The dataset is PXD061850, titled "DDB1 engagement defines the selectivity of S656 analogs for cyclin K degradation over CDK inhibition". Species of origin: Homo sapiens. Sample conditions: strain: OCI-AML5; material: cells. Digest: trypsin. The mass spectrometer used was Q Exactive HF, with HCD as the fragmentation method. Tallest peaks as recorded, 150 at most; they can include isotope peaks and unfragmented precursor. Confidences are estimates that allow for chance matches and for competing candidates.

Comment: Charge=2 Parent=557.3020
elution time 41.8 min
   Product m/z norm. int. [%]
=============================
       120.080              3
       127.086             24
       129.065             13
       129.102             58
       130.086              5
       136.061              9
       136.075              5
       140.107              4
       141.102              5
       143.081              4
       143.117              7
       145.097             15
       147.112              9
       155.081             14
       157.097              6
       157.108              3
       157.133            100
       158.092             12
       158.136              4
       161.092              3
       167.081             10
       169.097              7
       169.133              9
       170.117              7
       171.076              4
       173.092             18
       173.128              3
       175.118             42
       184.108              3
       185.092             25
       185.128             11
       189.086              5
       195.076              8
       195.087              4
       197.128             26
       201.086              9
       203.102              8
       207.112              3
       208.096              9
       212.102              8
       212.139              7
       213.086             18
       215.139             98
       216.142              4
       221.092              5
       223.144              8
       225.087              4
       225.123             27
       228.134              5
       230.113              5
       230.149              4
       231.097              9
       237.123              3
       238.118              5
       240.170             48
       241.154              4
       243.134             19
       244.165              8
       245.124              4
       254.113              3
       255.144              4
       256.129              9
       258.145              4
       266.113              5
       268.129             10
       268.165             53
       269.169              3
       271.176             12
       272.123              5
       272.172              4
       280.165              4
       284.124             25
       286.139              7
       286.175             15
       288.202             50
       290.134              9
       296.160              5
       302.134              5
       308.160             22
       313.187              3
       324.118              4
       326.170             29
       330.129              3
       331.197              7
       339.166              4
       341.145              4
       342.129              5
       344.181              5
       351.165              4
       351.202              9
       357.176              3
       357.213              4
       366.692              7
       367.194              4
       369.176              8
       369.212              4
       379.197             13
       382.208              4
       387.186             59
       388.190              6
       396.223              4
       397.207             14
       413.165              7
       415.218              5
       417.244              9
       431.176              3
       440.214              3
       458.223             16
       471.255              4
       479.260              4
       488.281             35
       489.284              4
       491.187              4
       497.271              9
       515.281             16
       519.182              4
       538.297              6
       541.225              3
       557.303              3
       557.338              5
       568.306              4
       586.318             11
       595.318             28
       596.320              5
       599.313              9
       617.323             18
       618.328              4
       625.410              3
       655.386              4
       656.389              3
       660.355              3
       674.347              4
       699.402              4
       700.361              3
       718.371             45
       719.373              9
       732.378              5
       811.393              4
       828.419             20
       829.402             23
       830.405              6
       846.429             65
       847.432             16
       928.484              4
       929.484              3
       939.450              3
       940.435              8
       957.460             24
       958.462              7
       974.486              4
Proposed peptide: (+26)-LQQTEAELR, probability 90%
PTMs: an acetaldehyde adduct on the N-terminus
Calculated mass: 1112.5826 Da
Intensity explained: 34%
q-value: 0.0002
From protein: Valine--tRNA ligase (VARS1, P26640)
Precursor neutral mass: 1112.589 Da
Order not shown by the fragments: none
Fragment assignments: y(7)+ (846.429), b(2)+ (268.165), y(2)+ (288.202), a(2)+ (240.170), y(6)+ (718.371), y(1)+ (175.118), y(4)+ (488.281), internal TEA-H2O (284.124), y(8)-NH3+ (957.460), y(7)-NH3+ (829.402), y(7)-H2O+ (828.419), y(5)+ (617.323), y(7)+ M+1 (847.432), b(3)-NH3+ (379.197), y(2)-NH3+ (271.176), y(1)-NH3+ (158.092), y(3)+ (417.244), b(4)+ (497.271), y(5)-H2O+ (599.313), y(6)+ M+1 (719.373), y(8)-NH3+ M+1 (958.462), y(7)-NH3+ M+1 (830.405), internal TEA (302.134), y(8)+ (974.486), y(4)+ M+1 (489.284), b(1)+ (140.107), y(4)-NH3+ (471.255), b(4)-H2O+ (479.260), y(5)+ M+1 (618.328), b(3)+ (396.223), internal EAE (330.129), b(2)+ M+1 (269.169), y(6)-H2O+ (700.361), y(1)-H2O+ (157.108), internal TEAE (431.176)